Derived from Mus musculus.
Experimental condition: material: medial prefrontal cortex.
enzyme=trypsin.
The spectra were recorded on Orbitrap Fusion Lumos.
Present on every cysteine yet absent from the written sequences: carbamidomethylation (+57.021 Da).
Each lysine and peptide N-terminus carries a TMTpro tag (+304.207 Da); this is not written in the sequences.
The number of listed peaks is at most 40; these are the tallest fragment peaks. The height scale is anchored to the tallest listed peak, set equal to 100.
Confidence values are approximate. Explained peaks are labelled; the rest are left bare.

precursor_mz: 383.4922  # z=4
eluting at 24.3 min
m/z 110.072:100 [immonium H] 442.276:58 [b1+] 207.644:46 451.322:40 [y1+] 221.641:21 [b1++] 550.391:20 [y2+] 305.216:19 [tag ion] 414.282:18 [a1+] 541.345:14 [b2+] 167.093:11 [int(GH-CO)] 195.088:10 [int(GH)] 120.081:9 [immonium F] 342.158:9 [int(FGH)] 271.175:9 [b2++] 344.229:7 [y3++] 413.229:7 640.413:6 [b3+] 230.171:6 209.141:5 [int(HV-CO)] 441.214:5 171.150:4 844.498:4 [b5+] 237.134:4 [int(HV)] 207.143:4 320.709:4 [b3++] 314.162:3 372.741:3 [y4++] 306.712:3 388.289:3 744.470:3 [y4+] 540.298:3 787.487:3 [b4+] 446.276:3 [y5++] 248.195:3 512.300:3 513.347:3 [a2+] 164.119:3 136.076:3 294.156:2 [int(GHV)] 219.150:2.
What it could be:
1. HVVFGHVK, confident, 99%
Calculated mass: 1529.9328 Da; Error: +4.5 ppm; Intensity explained: 80%; Backbone bonds with an ion: 7 of 7; From protein: Peptidyl-prolyl cis-trans isomerase F, mitochondrial (Ppif, Q99KR7); Precursor neutral mass: 1529.940 Da; Order not shown by the fragments: none